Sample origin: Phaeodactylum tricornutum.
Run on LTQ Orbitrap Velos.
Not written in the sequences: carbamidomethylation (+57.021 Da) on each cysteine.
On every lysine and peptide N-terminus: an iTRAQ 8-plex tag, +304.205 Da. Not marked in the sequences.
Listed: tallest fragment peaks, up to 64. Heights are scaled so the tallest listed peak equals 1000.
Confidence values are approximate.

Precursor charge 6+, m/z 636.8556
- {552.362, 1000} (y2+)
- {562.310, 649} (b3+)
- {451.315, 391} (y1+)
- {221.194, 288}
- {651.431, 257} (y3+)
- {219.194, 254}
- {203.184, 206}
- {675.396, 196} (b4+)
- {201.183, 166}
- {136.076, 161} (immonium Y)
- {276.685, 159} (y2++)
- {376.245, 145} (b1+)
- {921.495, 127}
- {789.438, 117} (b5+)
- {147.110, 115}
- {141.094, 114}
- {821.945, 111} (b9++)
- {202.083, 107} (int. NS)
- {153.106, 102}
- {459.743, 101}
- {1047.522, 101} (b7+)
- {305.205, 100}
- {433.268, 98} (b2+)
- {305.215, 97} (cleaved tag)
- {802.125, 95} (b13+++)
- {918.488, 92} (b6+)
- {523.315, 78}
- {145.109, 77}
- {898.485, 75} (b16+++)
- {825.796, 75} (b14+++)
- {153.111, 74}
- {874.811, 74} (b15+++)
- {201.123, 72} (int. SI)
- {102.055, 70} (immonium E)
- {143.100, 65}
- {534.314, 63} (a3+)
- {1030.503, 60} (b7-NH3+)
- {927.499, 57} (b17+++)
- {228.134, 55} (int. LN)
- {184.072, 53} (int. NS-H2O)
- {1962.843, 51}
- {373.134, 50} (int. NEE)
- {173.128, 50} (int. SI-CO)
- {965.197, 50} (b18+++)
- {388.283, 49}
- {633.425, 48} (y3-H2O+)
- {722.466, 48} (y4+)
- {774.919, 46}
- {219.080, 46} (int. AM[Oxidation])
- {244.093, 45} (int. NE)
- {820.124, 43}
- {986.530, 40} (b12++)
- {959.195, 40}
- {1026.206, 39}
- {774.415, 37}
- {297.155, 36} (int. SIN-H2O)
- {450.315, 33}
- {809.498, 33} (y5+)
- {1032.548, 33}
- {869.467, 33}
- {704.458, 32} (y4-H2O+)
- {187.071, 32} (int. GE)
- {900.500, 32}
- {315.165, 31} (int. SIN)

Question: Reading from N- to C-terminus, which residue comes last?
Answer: That is lysine (K).

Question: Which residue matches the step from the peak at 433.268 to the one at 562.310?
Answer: For a gap of 129.042, the match is glutamate (E), with residue mass 129.043.

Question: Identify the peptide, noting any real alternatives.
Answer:
1. AGELNEEYKLTDKAM[Oxidation]ASINSAVTK (confident)

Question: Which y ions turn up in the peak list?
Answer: y1, y2, y3, y4 and y5.

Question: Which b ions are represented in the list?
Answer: b1, b2, b3, b4, b5, b6, b7, b9, b12, b13, b14, b15, b16, b17 and b18.

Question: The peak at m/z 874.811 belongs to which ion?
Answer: Ion: b15+++. m/z: 874.811. Corresponds to the first 15 residues (AGELNEEYKLTDKAM), charge 3+.

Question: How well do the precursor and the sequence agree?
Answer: The calculated m/z comes out at 636.8583, for an error of -4.2 ppm.